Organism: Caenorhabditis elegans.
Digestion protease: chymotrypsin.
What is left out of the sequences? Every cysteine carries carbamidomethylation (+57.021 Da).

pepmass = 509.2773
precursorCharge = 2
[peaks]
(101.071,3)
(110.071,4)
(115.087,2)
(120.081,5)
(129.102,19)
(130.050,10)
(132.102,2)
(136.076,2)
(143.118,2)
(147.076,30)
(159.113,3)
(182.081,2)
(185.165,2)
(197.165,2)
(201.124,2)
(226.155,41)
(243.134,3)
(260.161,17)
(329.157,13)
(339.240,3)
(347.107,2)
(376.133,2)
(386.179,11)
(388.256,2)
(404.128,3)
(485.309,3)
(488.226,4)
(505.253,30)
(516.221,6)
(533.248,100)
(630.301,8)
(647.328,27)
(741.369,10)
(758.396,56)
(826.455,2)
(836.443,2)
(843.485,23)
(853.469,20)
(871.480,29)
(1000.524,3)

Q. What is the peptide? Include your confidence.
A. {"RGDGFPKIQ": "almost certain"}

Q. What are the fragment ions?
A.
147.076 → y(1)
260.161 → y(2)
388.256 → y(3)
485.309 → y(4)
329.157 → b(3)
386.179 → b(4)
533.248 → b(5)
630.301 → b(6)
758.396 → b(7)
871.480 → b(8)
130.050 → y(1)-NH3
243.134 → y(2)-NH3
516.221 → b(5)-NH3
741.369 → b(7)-NH3
853.469 → b(8)-H2O
505.253 → a(5)
843.485 → a(8)
226.155 → int(PK)
339.240 → int(PKI)
101.071 → immonium Q
120.081 → immonium F

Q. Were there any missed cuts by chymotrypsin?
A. No site was missed.

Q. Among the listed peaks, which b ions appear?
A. b3, b4, b5, b6, b7 and b8.

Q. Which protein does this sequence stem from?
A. Protein disulfide-isomerase A6 homolog (pdi-6, Q11067), residues 402 to 410.